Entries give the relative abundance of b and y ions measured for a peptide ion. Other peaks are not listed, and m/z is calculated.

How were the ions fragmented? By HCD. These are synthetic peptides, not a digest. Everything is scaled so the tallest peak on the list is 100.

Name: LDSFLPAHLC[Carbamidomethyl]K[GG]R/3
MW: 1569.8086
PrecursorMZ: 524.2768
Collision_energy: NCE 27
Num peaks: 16
175.119 1 y1
229.118 28 b2
316.150 5 b3
414.219 8 y5²⁺
449.737 2 y6²⁺
463.219 3 b4
498.264 91 y7²⁺
554.806 45 y8²⁺
577.287 5 y3
628.340 17 y9²⁺
671.856 100 y10²⁺
690.372 7 y4
729.370 60 y11²⁺
827.430 6 y5
898.468 4 y6
995.520 26 y7

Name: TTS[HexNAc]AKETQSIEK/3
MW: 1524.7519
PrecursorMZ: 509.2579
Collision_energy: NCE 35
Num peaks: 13
147.113 63 y1
203.103 73 b2
276.155 69 y2
389.239 20 y3
476.271 30 y4
481.761 43 y8²⁺
517.280 21 y9²⁺
604.330 14 y5
662.336 97 y10²⁺
705.378 66 y6
834.420 100 y7
962.515 63 y8
1033.552 38 y9

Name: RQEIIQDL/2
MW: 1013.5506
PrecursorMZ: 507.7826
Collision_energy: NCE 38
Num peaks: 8
132.102 48 y1
247.129 24 y2
285.167 8 b2
414.210 84 b3
527.294 100 b4
640.378 58 b5
768.436 27 b6
883.463 29 b7

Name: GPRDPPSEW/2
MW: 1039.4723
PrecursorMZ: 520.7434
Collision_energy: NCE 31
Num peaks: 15
155.081 10 b2
205.097 47 y1
262.135 13 b5²⁺
310.661 6 b6²⁺
311.183 3 b3
334.140 4 y2
354.177 3 b7²⁺
418.698 5 b8²⁺
426.210 44 b4
518.225 4 y4
523.262 14 b5
615.277 10 y5
620.315 3 b6
707.347 34 b7
836.390 100 b8

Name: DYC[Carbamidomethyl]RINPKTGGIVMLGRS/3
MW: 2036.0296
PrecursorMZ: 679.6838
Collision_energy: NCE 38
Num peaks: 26
106.050 7 y1
279.098 6 b2
298.118 2 b4²⁺
319.172 13 y3
354.660 2 b5²⁺
411.682 6 b6²⁺
432.257 18 y4
439.128 4 b3
559.821 4 y11²⁺
563.297 44 y5
574.779 15 b9²⁺
595.229 36 b4
603.290 2 b10²⁺
608.348 4 y12²⁺
662.365 54 y6
708.313 24 b5
775.449 12 y7
799.962 2 y15²⁺
822.356 100 b6
832.471 18 y8
879.977 6 y16²⁺
889.492 69 y9
919.409 4 b7
990.540 91 y10
1047.504 13 b8
1118.635 4 y11

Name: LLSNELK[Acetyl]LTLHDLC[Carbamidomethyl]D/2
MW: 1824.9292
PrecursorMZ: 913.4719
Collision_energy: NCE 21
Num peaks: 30
227.175 14 b2
294.075 100 y2
314.207 4 b3
407.159 6 y3
428.250 3 b4
522.186 5 y4
557.293 16 b5
652.882 1 b11²⁺
659.245 23 y5
670.377 12 b6
710.396 25 b12²⁺
756.872 6 y12²⁺
766.938 33 b13²⁺
772.329 17 y6
800.388 31 y13²⁺
840.483 23 b7
846.953 81 b14²⁺
856.930 5 y14²⁺
873.377 48 y7
953.567 22 b8
986.461 44 y8
1054.614 9 b9
1156.567 34 y9
1167.698 4 b10
1269.651 22 y10
1304.757 8 b11
1398.693 8 y11
1419.784 10 b12
1532.868 81 b13
1599.768 13 y13

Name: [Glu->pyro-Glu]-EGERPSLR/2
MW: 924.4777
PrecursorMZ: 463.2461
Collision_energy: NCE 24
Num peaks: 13
169.061 2 b2
175.119 65 y1
236.648 4 y4²⁺
288.203 5 y2
298.103 5 b3
314.698 100 y5²⁺
319.648 2 b6²⁺
375.235 3 y3
379.219 2 y6²⁺
454.204 16 b4
472.288 54 y4
638.289 4 b6
751.373 27 b7

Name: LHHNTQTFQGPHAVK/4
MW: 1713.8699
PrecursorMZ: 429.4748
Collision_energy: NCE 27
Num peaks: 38
147.113 31 y1
194.608 1 b3²⁺
227.642 1 y4²⁺
246.181 12 y2
251.150 29 b2
251.630 15 b4²⁺
276.169 8 y5²⁺
295.164 1 y8³⁺
302.154 49 b5²⁺
304.679 16 y6²⁺
317.218 23 y3
328.847 2 y9³⁺
366.183 37 b6²⁺
368.709 12 y7²⁺
388.209 35 b3
405.216 6 y11³⁺
416.707 32 b7²⁺
421.207 43 b11³⁺
442.243 36 y8²⁺
454.277 14 y4
466.894 7 b12³⁺
488.916 6 y13³⁺
490.573 7 b13³⁺
492.767 56 y9²⁺
502.252 18 b4
523.595 9 b14³⁺
534.603 18 y14³⁺
551.330 26 y5
556.796 6 y10²⁺
582.781 2 b10²⁺
603.300 18 b5
607.320 2 y11²⁺
608.352 100 y6
731.358 6 b6
736.410 47 y7
832.406 2 b7
883.478 16 y8
984.526 8 y9

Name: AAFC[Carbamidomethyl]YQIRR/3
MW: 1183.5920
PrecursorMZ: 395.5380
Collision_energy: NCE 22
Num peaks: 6
143.081 9 b2
175.119 2 y1
368.217 8 y5²⁺
448.232 27 y6²⁺
521.766 100 y7²⁺
557.285 30 y8²⁺

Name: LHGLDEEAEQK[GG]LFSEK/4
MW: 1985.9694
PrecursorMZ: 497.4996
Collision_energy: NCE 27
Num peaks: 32
147.113 12 y1
251.150 15 b2
255.632 6 y4²⁺
268.645 6 b5²⁺
276.155 9 y2
308.172 10 b3
312.174 2 y5²⁺
333.166 6 b6²⁺
363.187 48 y3
397.688 9 b7²⁺
421.256 14 b4
433.243 7 y6²⁺
455.553 3 b11³⁺
493.248 2 b12³⁺
497.272 21 y7²⁺
510.256 100 y4
536.283 43 b5
561.793 10 y8²⁺
571.281 6 b14³⁺
597.312 46 y9²⁺
623.340 38 y5
661.833 11 y10²⁺
665.325 57 b6
682.826 25 b11²⁺
726.354 3 y11²⁺
739.368 4 b12²⁺
783.868 1 y12²⁺
794.368 29 b7
865.405 15 b8
993.536 7 y7
994.448 7 b9
1122.506 5 b10